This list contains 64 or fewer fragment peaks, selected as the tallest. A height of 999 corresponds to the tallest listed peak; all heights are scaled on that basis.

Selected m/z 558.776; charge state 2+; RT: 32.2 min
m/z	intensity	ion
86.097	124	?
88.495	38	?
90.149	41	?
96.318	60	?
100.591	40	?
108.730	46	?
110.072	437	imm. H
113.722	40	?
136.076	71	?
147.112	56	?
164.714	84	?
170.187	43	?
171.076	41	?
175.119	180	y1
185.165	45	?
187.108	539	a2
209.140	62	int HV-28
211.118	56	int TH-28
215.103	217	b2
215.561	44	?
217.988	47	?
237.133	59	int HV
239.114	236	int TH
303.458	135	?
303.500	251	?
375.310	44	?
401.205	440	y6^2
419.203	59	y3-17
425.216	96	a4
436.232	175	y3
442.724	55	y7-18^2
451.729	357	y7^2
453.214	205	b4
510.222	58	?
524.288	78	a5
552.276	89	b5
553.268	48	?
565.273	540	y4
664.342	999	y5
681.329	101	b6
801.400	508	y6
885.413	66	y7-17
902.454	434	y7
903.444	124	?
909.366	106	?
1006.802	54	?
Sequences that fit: {"DVTHVEW[Trp->Kynurenin]AR": "highly likely, 90%"}
PTMs: oxidation to kynurenine on W7 | Elemental formula: C48H73N15O16 | Monoisotopic mass: 1115.5360 Da | Bonds covered: 6 of 8 | Protein: Adenylyl cyclase-associated protein (capt, Q9VPX6) | Measured neutral mass: 1115.537 Da

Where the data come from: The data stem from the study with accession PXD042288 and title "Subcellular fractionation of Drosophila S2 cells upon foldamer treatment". Taxonomy: Drosophila melanogaster. Sample details: material: cultured cells; medium: Schneider's Drosophila medium; time: 48 h. Proteolytic enzyme: trypsin. Measured on Q Exactive HF (HCD).